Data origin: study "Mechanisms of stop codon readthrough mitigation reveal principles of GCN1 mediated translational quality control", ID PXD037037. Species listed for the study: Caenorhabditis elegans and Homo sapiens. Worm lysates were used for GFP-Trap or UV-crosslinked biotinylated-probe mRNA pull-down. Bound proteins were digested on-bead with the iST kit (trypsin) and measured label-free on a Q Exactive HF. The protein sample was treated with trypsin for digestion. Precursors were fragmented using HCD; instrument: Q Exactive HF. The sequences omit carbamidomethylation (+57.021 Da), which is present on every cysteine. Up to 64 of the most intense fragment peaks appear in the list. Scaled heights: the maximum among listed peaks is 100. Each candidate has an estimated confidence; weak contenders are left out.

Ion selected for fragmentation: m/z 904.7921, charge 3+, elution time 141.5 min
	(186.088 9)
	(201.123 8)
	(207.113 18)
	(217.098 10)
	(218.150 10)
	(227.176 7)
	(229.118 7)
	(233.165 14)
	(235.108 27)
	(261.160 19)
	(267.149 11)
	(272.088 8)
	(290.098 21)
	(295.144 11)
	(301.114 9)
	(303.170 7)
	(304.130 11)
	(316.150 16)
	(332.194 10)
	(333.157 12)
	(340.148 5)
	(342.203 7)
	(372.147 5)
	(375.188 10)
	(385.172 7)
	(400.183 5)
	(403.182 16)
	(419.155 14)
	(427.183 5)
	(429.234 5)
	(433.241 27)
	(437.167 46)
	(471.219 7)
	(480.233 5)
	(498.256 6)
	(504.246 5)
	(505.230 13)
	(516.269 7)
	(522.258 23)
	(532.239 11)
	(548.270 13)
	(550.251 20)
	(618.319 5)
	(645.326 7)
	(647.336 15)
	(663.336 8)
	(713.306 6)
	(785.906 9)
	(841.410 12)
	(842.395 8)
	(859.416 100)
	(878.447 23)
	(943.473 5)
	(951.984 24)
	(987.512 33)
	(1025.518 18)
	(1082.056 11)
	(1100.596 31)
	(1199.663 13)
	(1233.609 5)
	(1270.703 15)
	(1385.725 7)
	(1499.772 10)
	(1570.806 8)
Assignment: FSSDILFFGQANDAVLKPDVDTNAK
P(correct): 99%
PTMs: none | Formula: C122H186N30O40 | Matched intensity: 89% | Organism: Caenorhabditis elegans | Precursor neutral mass: 2711.354 Da | Order not shown by the fragments: F1-S2, S3-D4, G9-Q10, P18-D19, A24-K25
Annotated peaks: y2 218.15, y3 332.19, y4 433.24, y5 548.27, y6 647.34, y8 859.42, y9 987.51, y10 1100.60, y11 1199.66, y12 1270.70, y13 1385.73, y14 1499.77, y15 1570.81, y15^2+ 785.91, y17^2+ 878.45, y18^2+ 951.98, y19^2+ 1025.52, y20^2+ 1082.06, b2 235.11, b4 437.17, b5 550.25, b6 663.34, y2-NH3 201.12, y8-H2O 841.41, y8-NH3 842.40, y18-NH3^2+ 943.47, b2-H2O 217.10, b3-H2O 304.13, b4-H2O 419.16, b5-H2O 532.24, b6-H2O 645.33, a2 207.11, a5 522.26, internal-GQ 186.09, internal-IL 227.18, internal-DI 229.12, internal-LF-CO 233.17, internal-LF 261.16, internal-FF-CO 267.15, internal-SSD-H2O 272.09, internal-SSD 290.10, internal-FF 295.14, internal-AND 301.11, internal-SDI 316.15, internal-FGQ 333.16, internal-DIL 342.20, internal-NDAV 400.18, internal-SSDI 403.18, internal-PDVD 427.18, internal-SDIL 429.23